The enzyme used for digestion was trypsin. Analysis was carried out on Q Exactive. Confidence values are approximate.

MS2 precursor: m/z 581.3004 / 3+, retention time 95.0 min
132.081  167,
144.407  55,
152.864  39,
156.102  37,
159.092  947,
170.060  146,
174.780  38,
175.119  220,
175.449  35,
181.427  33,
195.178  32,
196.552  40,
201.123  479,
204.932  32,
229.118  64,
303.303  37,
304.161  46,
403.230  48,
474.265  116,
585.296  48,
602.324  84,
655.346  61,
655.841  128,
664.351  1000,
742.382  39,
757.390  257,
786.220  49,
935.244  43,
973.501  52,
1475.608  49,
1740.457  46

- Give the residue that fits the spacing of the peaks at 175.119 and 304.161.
  With a residue mass of 129.043, glutamate (E) matches the gap of 129.042.

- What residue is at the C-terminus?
  Residue: arginine (R).

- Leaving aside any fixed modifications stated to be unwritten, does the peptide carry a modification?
  No, nothing to report.

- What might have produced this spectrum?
  DIWPTREEIQAVER - 99%

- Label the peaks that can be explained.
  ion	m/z
W immonium	159.092
y1	175.119
a2	201.123
b2	229.118
y2	304.161
y3	403.230
y4	474.265
y5-NH3	585.296
y5	602.324
y11-H2O++	655.346
y11-NH3++	655.841
y11++	664.351
y12++	757.390
y8	973.501

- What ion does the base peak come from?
  Ion y11++ is the peak at m/z 664.351: the last 11 residues (PTREEIQAVER), charge 2+.

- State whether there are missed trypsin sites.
  Total missed: 1 (after R6).